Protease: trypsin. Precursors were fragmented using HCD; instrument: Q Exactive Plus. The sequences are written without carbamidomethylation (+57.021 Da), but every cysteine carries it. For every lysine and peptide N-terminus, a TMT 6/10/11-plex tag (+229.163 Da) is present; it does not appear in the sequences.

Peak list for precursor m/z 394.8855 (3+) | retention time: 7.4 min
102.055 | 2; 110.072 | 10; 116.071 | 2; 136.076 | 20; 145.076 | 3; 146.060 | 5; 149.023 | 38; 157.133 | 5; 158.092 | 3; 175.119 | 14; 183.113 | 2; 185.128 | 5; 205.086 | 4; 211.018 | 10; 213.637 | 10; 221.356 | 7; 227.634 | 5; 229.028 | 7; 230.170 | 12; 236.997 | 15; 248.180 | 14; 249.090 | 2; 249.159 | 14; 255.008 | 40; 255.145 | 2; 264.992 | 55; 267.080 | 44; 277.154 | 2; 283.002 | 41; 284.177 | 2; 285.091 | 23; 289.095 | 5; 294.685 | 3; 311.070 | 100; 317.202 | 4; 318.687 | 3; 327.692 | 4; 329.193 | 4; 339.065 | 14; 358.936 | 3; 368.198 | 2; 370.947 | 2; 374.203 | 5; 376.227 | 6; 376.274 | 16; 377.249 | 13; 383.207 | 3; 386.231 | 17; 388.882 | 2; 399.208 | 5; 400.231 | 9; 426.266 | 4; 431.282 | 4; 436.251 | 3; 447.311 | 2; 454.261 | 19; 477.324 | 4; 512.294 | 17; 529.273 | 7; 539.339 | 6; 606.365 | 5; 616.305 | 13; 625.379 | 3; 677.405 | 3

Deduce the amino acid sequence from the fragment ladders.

The neutral mass calculated from the precursor m/z 394.8855 and charge 3+ is 1181.635 Da.

y ladder, read from the C-terminal end, beginning with water plus a proton (19.018):
y1 175.119: +156.101 = R
y3 329.193: +154.074 = maybe G + P; order not shown
y4 400.231: +71.038 = A
y5 529.273: +129.042 = E
y6 616.305: +87.032 = S
From the final y ion to the whole peptide (MH+): 566.34 = residues not identified by this step

b ladder from the N-terminus, baseline proton = 1.007:
b1 317.202: +316.195 = S with the terminal +229.16
b2 454.261: +137.059 = H

From b 454.261, y 616.305 and the neutral mass: 113.08 = L/I

What the steps support is SHLSEA{154.074}R; they leave the rest open. I and L are not distinguished.

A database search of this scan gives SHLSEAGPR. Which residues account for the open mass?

- GP: calculated 154.074, observed 154.074
The whole peptide comes to 1181.636 Da, against 1181.635 measured.

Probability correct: 99%
Fragment ions: 102.06 = imm(E), 110.07 = imm(H), 158.09 = y(1)-NH3, 175.12 = y(1), 227.63 = b(2) 2+, 230.17 = tag ion, 255.15 = y(2)-NH3, 284.18 = b(3) 2+, 317.20 = b(1), 318.69 = b(4)-H2O 2+, 327.69 = b(4) 2+, 329.19 = y(3), 383.21 = y(4)-NH3, 388.88 = prec-H2O 3+, 400.23 = y(4), 426.27 = a(2), 436.25 = b(2)-H2O, 454.26 = b(2), 529.27 = y(5), 616.31 = y(6)